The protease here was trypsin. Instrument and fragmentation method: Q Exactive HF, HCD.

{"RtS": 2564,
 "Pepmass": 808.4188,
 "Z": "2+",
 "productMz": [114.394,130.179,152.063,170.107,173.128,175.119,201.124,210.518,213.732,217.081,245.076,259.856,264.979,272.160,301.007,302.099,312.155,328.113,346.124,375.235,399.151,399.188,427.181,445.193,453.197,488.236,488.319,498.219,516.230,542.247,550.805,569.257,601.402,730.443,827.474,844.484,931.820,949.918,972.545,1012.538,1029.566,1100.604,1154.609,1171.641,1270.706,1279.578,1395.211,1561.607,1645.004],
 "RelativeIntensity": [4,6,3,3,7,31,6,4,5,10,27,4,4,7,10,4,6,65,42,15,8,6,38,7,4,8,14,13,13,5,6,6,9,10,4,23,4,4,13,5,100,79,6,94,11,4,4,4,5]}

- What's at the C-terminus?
  Arginine, written R.

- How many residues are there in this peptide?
  Residues: 14.

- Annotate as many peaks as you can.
  y1+ at 175.12 | y2+ at 375.24 | y3+ at 488.32 | y4+ at 601.40 | y5+ at 730.44 | y6+ at 844.48 | y7+ at 972.55 | y8+ at 1029.57 | y9+ at 1100.60 | y9++ at 550.81 | y10+ at 1171.64 | y11+ at 1270.71 | b2+ at 245.08 | b3+ at 346.12 | b4+ at 445.19 | b5+ at 516.23 | y8-NH3+ at 1012.54 | y10-NH3+ at 1154.61 | b3-H2O+ at 328.11 | b4-H2O+ at 427.18 | b5-H2O+ at 498.22 | b6-H2O+ at 569.26 | a2+ at 217.08 | a5+ at 488.24 | internal TV-CO at 173.13 | internal TV at 201.12 | internal TVA at 272.16

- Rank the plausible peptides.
  DETVAAGQNELLK[+72.0211]R
Reliability: 90%